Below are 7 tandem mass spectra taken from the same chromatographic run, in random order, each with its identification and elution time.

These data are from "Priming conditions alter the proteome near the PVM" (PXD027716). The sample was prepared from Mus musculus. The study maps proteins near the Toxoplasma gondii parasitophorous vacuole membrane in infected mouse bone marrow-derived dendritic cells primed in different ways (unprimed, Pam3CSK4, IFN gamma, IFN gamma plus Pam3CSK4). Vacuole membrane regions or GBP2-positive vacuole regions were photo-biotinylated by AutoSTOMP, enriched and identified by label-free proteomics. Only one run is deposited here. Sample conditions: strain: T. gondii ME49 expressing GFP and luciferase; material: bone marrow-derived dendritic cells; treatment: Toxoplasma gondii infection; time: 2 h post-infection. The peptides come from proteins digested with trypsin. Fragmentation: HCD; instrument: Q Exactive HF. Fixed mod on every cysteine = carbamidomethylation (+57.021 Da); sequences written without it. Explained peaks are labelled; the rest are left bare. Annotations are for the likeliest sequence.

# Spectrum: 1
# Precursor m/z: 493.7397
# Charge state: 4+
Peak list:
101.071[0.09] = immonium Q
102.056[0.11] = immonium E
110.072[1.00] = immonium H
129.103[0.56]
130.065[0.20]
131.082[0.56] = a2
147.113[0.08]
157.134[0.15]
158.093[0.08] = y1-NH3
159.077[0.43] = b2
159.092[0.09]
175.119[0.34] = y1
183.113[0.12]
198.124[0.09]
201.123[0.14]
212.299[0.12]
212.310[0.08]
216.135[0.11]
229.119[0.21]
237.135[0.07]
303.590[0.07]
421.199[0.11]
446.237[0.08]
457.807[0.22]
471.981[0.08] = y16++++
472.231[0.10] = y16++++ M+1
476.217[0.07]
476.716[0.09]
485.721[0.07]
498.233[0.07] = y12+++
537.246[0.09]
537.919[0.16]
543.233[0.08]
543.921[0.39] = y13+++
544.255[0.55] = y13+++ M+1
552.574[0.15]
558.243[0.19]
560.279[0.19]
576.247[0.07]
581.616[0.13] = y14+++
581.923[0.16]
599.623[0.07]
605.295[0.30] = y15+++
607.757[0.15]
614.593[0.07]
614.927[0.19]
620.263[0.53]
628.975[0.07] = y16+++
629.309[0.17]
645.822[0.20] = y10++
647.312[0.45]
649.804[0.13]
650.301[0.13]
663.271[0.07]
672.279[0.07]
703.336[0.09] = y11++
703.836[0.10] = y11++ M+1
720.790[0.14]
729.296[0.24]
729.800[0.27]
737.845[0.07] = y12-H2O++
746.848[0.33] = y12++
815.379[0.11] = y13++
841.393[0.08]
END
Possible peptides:
1) SAALHSDHAERDQEIHR | 99%
Probable co-eluting peptide: IDASKNEEDEGHSNSSPR (4+, m/z 493.72): b2 229.119, y4 446.237, y5 560.279, y6 647.312, y8 841.393
Eluted at 15.5 min

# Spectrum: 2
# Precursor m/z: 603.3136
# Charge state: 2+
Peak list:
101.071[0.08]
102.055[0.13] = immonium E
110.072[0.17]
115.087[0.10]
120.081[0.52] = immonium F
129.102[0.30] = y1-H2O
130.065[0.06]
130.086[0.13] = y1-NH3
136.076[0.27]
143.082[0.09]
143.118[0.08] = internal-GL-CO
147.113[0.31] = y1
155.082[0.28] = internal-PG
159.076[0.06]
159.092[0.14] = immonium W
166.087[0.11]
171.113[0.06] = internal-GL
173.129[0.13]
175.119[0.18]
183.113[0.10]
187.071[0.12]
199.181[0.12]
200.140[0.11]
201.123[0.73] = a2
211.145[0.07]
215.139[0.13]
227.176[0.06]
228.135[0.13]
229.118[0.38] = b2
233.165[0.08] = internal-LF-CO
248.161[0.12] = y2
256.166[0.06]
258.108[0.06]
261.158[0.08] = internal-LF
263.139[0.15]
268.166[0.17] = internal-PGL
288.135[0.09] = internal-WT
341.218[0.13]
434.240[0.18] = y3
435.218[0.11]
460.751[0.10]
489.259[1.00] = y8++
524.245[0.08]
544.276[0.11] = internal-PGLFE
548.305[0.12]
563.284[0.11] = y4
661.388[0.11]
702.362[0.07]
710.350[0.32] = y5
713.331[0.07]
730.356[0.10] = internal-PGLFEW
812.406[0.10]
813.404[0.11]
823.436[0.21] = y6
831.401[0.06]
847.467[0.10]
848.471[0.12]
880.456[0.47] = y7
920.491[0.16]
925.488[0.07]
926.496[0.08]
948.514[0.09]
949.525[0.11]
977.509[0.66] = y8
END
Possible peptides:
1) VEPGLFEWTK | 99%
Eluted at 57.4 min

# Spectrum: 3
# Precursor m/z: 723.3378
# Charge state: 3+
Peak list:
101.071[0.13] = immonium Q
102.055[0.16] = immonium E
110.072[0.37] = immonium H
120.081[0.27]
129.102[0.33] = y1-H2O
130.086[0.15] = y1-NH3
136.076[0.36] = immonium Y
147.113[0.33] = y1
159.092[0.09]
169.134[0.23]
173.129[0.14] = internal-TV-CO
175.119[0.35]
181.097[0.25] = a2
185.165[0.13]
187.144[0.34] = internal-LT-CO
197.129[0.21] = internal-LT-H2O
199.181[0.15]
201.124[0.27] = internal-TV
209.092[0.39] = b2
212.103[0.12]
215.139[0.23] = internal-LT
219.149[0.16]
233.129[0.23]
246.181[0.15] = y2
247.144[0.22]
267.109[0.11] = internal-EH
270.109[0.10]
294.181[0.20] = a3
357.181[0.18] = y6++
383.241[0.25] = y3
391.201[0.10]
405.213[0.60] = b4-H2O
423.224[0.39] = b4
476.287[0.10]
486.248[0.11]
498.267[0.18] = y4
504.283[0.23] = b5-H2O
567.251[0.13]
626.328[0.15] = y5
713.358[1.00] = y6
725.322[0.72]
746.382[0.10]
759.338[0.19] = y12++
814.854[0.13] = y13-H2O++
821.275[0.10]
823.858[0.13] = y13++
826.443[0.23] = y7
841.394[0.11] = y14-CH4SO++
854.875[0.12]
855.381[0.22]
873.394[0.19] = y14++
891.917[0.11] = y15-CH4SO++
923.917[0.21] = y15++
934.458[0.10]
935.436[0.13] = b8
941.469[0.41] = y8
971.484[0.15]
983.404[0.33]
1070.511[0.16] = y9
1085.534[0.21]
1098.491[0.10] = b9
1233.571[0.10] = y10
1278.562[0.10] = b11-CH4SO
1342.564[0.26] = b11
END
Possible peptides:
1) [-17.0265]-QPLTVEHM[+15.9949]YEDISQDHVK | 99%
Eluted at 47.1 min

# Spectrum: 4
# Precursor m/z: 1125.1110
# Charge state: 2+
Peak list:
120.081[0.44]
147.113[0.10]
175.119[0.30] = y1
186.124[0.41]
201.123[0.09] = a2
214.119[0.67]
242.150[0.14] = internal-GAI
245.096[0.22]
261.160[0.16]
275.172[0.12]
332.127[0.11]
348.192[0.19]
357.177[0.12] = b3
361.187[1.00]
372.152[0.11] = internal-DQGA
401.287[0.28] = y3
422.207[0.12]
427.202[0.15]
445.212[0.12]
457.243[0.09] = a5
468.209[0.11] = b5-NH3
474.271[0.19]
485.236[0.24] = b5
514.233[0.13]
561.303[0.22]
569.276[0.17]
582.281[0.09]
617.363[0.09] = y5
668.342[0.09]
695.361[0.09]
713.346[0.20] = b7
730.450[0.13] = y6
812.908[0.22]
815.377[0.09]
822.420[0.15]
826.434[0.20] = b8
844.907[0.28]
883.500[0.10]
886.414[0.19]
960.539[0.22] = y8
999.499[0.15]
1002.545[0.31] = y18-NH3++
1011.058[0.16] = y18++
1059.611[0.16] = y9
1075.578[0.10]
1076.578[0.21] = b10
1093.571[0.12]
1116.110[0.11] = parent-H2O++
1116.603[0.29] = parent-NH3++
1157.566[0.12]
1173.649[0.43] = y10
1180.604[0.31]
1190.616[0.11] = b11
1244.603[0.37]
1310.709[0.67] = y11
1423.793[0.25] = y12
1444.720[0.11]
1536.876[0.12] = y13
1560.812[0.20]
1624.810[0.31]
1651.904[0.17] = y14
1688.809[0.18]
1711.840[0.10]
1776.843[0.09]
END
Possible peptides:
1) IDQGAIDLLHNVTELTDLLR | 99%
Eluted at 67.7 min

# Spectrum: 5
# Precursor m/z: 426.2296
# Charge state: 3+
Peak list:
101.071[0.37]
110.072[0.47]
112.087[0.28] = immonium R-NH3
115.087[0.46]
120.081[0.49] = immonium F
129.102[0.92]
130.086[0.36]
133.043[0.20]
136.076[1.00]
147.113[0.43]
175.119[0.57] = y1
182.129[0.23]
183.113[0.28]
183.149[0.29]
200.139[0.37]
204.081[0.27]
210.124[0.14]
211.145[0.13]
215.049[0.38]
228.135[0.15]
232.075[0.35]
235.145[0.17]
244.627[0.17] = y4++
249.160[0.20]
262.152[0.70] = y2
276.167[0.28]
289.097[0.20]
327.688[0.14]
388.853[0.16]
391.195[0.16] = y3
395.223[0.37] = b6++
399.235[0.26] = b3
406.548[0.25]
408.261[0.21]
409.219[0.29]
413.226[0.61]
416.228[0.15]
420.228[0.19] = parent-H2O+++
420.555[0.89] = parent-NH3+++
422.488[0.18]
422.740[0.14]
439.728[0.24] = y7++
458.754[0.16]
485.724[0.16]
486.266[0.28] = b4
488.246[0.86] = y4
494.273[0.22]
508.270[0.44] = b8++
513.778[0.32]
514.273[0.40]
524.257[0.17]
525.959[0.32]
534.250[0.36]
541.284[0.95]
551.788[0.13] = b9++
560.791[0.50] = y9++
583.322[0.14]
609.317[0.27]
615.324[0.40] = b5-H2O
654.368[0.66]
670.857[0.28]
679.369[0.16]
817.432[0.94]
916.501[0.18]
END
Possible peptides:
1) RLESFRPESR | 99%
Probable co-eluting peptide: ACQVYIQHTR (3+, m/z 425.88): b2 232.075, y2 276.167, y3 413.226, y4 541.284, y5 654.368, y6 817.432, y7 916.501
Eluted at 20.4 min

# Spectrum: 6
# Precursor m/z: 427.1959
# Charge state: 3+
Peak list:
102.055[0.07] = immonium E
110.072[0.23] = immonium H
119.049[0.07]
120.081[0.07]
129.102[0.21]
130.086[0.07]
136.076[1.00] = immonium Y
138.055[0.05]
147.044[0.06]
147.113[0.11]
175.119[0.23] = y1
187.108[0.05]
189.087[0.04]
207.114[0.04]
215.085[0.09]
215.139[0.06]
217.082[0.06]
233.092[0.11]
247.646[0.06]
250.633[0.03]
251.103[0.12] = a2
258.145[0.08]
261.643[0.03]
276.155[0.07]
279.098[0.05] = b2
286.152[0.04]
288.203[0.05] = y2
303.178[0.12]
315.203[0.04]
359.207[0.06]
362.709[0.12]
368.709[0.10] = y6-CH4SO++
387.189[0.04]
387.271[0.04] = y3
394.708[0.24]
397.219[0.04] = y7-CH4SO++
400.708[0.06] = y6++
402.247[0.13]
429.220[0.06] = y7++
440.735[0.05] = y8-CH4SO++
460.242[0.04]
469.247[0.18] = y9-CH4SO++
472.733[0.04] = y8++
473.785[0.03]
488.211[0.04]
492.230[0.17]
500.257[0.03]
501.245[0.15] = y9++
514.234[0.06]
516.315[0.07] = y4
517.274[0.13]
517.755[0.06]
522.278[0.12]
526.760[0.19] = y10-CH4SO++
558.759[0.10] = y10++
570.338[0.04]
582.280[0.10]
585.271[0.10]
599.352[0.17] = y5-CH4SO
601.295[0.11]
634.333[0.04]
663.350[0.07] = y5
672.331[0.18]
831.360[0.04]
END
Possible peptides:
1) YDGSGHM[+15.9949]EVLR | 99%
Eluted at 20.9 min

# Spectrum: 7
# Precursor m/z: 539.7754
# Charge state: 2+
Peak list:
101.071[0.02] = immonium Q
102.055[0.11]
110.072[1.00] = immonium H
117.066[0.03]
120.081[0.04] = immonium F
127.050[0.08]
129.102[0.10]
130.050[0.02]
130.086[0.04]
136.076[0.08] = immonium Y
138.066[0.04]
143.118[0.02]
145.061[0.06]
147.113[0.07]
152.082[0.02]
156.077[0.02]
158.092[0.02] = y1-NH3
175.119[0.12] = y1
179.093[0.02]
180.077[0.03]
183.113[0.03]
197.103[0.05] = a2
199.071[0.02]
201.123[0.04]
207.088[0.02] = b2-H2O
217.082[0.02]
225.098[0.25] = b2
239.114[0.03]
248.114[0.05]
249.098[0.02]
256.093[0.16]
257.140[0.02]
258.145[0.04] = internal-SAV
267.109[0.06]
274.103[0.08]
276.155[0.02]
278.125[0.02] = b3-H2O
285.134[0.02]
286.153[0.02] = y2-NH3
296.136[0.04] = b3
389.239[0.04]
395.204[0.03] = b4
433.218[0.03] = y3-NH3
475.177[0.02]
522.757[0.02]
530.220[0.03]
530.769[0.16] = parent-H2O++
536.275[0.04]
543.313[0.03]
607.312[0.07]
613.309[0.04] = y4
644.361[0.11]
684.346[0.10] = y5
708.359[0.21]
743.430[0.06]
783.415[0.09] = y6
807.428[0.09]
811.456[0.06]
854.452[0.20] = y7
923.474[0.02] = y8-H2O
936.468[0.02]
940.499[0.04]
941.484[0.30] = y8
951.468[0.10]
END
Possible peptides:
1) HSAVAYFQR | 99%
Probable co-eluting peptide: GSEVTAM[+15.9949]LEK (2+, m/z 540.77): b2 145.061, y1 147.113, b3 274.103, y2 276.155, y3 389.239, y4 536.275, y5 607.312, y6 708.359, y7 807.428, y8 936.468
Eluted at 26.0 min